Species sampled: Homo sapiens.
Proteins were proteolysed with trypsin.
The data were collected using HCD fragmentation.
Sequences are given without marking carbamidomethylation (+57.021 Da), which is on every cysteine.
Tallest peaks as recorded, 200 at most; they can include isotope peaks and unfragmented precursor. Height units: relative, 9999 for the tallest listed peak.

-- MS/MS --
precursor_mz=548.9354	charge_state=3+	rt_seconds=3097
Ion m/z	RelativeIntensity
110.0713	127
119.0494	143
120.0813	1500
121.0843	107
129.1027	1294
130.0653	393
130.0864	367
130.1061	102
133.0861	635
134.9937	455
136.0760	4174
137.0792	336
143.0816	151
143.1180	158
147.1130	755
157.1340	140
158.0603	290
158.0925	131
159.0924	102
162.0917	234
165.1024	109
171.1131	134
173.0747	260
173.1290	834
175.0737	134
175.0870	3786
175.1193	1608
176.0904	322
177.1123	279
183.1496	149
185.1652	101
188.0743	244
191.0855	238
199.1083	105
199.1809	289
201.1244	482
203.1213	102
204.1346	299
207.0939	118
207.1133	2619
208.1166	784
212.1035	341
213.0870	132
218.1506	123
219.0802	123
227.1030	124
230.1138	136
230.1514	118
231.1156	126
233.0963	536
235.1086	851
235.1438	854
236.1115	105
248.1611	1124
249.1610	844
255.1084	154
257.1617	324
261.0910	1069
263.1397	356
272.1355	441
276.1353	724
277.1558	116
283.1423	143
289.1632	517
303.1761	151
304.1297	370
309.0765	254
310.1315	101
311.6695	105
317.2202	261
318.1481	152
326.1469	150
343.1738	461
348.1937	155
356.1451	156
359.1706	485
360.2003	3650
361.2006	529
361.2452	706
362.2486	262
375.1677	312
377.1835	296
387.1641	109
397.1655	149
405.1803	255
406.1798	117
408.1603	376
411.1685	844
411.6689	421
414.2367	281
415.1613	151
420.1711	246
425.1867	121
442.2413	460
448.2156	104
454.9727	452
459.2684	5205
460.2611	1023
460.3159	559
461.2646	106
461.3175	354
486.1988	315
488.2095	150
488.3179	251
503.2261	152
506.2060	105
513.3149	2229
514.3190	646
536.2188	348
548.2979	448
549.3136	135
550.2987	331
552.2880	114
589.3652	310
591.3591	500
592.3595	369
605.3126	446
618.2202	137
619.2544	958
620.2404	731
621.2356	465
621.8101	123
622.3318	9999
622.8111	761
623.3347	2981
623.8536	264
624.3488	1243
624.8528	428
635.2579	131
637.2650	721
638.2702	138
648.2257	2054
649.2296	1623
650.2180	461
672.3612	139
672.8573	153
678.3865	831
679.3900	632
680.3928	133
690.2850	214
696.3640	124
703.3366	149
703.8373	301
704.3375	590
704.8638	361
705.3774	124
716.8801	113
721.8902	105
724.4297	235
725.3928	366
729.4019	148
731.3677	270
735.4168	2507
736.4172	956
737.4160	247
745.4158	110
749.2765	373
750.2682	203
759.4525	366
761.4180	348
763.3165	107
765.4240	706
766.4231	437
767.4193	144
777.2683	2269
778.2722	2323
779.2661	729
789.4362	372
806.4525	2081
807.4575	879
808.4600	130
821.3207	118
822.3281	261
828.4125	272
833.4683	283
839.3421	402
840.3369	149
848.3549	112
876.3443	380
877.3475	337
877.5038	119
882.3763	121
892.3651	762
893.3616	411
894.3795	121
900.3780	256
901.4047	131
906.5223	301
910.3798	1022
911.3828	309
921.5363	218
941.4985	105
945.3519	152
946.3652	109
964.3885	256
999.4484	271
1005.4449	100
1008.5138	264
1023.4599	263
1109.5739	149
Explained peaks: 175.1193 y1, 289.1632 y2, 360.2003 y3, 459.2684 y4, 622.3318 y5, 311.6695 y5 2+, 735.4168 y6, 806.4525 y7, 1109.5739 y9, 261.0910 b2, 408.1603 b3, 536.2188 b4, 637.2650 b5, 839.3421 b6, 910.3798 b7, 1023.4599 b8, 158.0925 y1-NH3, 272.1355 y2-NH3, 343.1738 y3-NH3, 442.2413 y4-NH3, 619.2544 b5-H2O, 620.2404 b5-NH3, 892.3651 b7-H2O, 1005.4449 b8-H2O, 233.0963 a2, 143.1180 int. VA-CO, 171.1131 int. VA, 212.1035 int. QT-H2O, 230.1138 int. QT, 235.1438 int. YV-CO, 249.1610 int. LY-CO, 263.1397 int. YV, 276.1353 int. FQ, 277.1558 int. LY, 304.1297 int. TW[Oxidation], 348.1937 int. ALY, 359.1706 int. FQT-H2O, 375.1677 int. TW[Oxidation]A, 377.1835 int. FQT, 387.1641 int. EFQ-H2O, 405.1803 int. EFQ, 503.2261 int. QTW[Oxidation]A, 120.0813 Imm-F, 136.0760 Imm-Y, 159.0924 Imm-W, 121.0843 Imm-F isotope, 137.0792 Imm-Y isotope, 361.2006 y3 isotope, 406.1798 int. EFQ isotope, 623.3347 y5 isotope, 638.2702 b5 isotope, 736.4172 y6 isotope, 737.4160 y6 2nd isotope, 807.4575 y7 isotope, 808.4600 y7 2nd isotope, 893.3616 b7-H2O isotope, 911.3828 b7 isotope
Rank 1: MEFQTW[Oxidation]ALYVANR
Est. probability: 0.99
Molecular formula: C75H109N19O21S
Monoisotopic mass: 1643.7766 Da
Explained intensity: 48%
Bonds covered: 11 of 12
Protein: Small RNA 2'-O-methyltransferase (HENMT1, Q5T8I9)
Taxon: Homo sapiens